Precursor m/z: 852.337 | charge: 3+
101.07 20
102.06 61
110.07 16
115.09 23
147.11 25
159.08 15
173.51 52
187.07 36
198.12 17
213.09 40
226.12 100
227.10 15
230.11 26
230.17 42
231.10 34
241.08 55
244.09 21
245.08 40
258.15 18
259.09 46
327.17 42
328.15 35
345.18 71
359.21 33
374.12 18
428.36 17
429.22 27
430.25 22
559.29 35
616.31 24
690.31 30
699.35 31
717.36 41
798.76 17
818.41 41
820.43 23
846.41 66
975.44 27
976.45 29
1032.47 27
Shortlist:
* [TMT6plex]-EAEGTEEGGEEEDDEEMDPQT, 0.90
Calculated mass: 2553.9864 Da
Intensity explained: 81%
Bond coverage: 9 of 20
Protein: Neurosecretory protein VGF (VGF, O15240)
Position in protein: 431-451
Taxon: Homo sapiens
Measured neutral mass: 2553.989 Da
Ions assigned:
- PQ internal, 226.12
- y3, 345.18
- b6, 846.41
- y1-H2O, 102.06
- EE-H2O internal, 241.08
- EE internal, 259.09
- y3-H2O, 327.17
- tag ion, 230.17
- a6, 818.41
- b5, 717.36
- ED internal, 245.08
- DP internal, 213.09
- EG internal, 187.07
- b3, 559.29
- y3-NH3, 328.15
- y2-NH3, 231.10
- b1, 359.21
- b5-H2O, 699.35
- b7 isotope, 976.45
- b8, 1032.47
- b7, 975.44
- y2-H2O, 230.11
- b4, 616.31
- b2, 430.25
- EGG internal, 244.09
- immonium Q, 101.07
- EED internal, 374.12
- PQ-CO internal, 198.12
- GT internal, 159.08

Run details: Organism: Homo sapiens. Experimental condition: material: pituitary tumour tissue; clinical group: non-functioning pituitary tumour; extract: TiO2 phosphopeptide enrichment; tmt channels: non-invasive/non-recurrent (126), invasive (127, 129), recurrent (130); fraction: bRPLC fraction 2. Proteolysis was carried out with trypsin. Setup: LTQ Orbitrap, HCD.